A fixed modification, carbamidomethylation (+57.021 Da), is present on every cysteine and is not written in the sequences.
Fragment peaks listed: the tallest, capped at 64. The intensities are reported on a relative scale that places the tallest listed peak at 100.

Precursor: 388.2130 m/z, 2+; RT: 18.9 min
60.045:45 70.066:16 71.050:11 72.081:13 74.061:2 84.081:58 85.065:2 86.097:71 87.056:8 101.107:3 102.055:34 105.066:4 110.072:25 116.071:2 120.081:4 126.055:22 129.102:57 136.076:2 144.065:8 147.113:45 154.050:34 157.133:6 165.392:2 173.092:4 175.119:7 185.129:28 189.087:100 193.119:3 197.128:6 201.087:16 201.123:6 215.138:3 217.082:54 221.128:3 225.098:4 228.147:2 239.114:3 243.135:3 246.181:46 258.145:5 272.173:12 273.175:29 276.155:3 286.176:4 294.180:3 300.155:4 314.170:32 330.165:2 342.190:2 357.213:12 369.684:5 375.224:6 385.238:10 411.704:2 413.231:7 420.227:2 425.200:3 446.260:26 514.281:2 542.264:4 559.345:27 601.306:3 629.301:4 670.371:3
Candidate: SELAEVK
P(correct): 95%
Molecular formula: C33H58N8O13; Monoisotopic mass: 774.4123 Da; Error: -1.1 ppm; Cleavages seen: 5 of 6; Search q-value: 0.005; Order taken from the database: S1-E2
Assignments: [(147.113, "y1+ +K"), (246.181, "y2+ +V"), (375.224, "y3+ +E"), (446.260, "y4+ +A"), (559.345, "y5+ +L"), (217.082, "b2+ +SE"), (330.165, "b3+ +L"), (129.102, "y1-H2O+"), (357.213, "y3-H2O+"), (670.371, "y6-H2O+"), (60.045, "a1+"), (189.087, "a2+"), (157.133, "internal LA-CO"), (173.092, "internal AE-CO"), (185.129, "internal LA"), (201.087, "internal AE"), (215.138, "internal EL-CO"), (243.135, "internal EL"), (300.155, "internal AEV"), (314.170, "internal ELA"), (72.081, "imm V"), (84.081, "imm K-NH3"), (86.097, "imm L/I"), (101.107, "imm K"), (102.055, "imm E")]

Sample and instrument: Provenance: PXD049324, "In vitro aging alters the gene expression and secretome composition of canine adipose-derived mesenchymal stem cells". The material is from Canis lupus familiaris. The study asks how in vitro aging (serial passaging) of canine adipose-derived mesenchymal stem cells changes their gene expression and secretome. Conditioned serum-free medium was collected from cells of six donors at passages 3 and 6 and analysed by LC-MS/MS proteomics. Sample conditions: strain: adipose-derived mesenchymal stem cells; material: secretome (conditioned culture medium); health: healthy donor; medium: serum-free DMEM low glucose, 48 h; extract: TCA/deoxycholate protein precipitation, trypsin digest. The proteins were cleaved with trypsin. MS/MS acquired on Q Exactive Plus.